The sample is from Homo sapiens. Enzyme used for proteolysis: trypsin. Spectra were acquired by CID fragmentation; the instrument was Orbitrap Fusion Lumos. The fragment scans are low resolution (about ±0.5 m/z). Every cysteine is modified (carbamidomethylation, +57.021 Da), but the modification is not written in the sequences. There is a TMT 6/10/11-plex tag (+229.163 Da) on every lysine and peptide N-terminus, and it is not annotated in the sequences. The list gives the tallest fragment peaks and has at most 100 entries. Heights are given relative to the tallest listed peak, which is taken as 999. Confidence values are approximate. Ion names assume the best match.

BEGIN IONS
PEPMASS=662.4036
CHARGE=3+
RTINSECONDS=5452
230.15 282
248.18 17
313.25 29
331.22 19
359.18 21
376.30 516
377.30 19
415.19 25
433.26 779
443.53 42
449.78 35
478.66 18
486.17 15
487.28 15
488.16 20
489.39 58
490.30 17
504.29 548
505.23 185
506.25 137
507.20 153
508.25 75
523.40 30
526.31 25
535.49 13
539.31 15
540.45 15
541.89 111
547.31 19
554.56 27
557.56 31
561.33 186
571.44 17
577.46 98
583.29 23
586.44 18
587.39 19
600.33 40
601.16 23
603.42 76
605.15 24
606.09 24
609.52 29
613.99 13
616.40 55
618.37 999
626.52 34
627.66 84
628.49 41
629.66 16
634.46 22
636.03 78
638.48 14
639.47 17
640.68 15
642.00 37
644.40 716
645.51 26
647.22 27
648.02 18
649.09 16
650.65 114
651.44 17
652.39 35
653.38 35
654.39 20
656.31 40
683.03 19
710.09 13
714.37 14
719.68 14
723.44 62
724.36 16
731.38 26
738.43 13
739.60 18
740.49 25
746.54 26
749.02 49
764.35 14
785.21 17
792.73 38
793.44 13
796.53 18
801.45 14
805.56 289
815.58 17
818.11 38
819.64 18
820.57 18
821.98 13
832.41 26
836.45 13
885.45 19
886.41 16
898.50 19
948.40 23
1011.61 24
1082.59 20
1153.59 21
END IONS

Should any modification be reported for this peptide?
Nope.

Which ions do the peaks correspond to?
y1 +K	376.30
y2 +L	489.39
y3 +N	603.42
y4 +Q	731.38
y5 +T	832.41
b7	1011.61
b8 +A	1082.59
b8^2+	541.89
b9 +A	1153.59
b9^2+	577.46
b10^2+ +T	627.66
b4-18	652.39
b13^2+ or y13-18^2+	805.56
y1 13C	377.30
y2 13C	490.30

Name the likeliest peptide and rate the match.
- QLQADILAATQNLK, 0.99

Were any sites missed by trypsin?
None.

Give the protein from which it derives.
Transmembrane protein 119 (TMEM119, Q4V9L6), residues 171 to 184.